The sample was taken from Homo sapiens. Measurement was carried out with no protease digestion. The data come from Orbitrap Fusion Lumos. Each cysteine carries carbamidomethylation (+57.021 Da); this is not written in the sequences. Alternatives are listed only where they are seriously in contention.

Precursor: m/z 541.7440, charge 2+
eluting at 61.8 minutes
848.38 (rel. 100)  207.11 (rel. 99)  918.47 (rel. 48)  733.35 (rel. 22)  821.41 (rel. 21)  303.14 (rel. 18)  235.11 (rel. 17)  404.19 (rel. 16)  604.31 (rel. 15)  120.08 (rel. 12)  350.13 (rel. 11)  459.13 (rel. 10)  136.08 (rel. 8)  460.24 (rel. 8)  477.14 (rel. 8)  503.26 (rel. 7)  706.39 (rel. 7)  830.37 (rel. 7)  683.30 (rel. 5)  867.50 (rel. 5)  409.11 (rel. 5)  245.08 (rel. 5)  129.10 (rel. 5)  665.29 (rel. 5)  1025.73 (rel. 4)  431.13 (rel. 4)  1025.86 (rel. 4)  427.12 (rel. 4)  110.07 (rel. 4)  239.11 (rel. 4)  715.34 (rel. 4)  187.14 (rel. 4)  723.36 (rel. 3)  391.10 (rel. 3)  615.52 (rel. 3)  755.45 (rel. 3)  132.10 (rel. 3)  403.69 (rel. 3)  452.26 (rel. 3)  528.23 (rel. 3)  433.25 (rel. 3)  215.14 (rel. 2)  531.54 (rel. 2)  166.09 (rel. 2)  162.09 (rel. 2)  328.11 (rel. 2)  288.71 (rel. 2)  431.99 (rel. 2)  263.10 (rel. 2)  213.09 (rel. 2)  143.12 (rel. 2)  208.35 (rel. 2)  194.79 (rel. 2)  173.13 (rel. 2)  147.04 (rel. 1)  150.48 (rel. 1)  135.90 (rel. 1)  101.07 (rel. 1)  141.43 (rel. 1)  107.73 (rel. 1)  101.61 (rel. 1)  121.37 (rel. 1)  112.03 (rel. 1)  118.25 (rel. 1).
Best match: SFDETVTHF
P(correct): 99%
Calculated monoisotopic mass: 1081.4716 Da
Precursor error: +1.7 ppm
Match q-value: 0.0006
Protein's organism: Homo sapiens
Measured neutral mass: 1081.473 Da
What each peak is:
166.09  y1
303.14  y2
404.19  y3
503.26  y4
604.31  y5
733.35  y6
848.38  y7
235.11  b2
350.13  b3
715.34  y6-H2O
830.37  y7-H2O
207.11  a2
239.11  int. TH
245.08  int. DE
263.10  int. FD
110.07  imm(H)
120.08  imm(F)